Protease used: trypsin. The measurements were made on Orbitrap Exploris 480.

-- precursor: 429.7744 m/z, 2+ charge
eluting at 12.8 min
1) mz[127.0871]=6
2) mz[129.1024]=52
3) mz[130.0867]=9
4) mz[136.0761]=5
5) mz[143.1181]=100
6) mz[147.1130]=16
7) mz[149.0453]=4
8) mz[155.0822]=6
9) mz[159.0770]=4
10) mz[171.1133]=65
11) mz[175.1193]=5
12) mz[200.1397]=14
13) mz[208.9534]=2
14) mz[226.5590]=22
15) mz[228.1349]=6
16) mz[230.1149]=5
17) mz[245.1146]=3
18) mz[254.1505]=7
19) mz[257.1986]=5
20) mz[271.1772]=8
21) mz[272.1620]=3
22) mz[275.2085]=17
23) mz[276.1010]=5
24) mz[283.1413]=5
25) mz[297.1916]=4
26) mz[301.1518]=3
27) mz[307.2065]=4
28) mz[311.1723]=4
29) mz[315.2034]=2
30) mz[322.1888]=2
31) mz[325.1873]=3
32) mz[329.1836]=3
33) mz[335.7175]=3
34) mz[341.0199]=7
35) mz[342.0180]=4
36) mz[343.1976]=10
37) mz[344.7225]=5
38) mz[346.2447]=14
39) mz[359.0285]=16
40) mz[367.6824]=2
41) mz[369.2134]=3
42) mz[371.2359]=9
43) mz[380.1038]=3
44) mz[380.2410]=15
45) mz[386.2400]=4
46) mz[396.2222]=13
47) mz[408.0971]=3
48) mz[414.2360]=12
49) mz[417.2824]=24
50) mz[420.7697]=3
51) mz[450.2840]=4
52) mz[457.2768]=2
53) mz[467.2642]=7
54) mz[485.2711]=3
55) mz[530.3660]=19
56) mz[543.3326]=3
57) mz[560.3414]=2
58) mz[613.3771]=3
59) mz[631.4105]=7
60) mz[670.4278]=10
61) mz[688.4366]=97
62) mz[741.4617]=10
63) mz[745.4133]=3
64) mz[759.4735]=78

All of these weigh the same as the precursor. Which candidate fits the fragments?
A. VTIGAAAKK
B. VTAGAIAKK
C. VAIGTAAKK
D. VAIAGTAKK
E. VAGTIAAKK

Candidate E: VAGTIAAKK. Counting the matched b and y ions gives 7 for A, 8 for B, 9 for C, 8 for D and 13 for E.

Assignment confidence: confident
Peak identities: y1-18 = 129.10, y1-17 = 130.09, a2 = 143.12, y1 = 147.11, internal GT = 159.08, b2 = 171.11, a3 = 200.14, b3 = 228.13, internal AGT = 230.11, internal GTI-18 = 254.15, y2-18 = 257.20, internal AAK = 271.18, internal GTI = 272.16, y2 = 275.21, y6-18(2+) = 307.21, b4-18 = 311.17, b4 = 329.18, y7-18(2+) = 335.72, internal AGTI = 343.20, y7(2+) = 344.72, y3 = 346.24, y8-18(2+) = 371.24, y8(2+) = 380.24, y4 = 417.28, prec-18(2+) = 420.77, y5 = 530.37, y6 = 631.41, y7-18 = 670.43, y7 = 688.44, y8-18 = 741.46, y8 = 759.47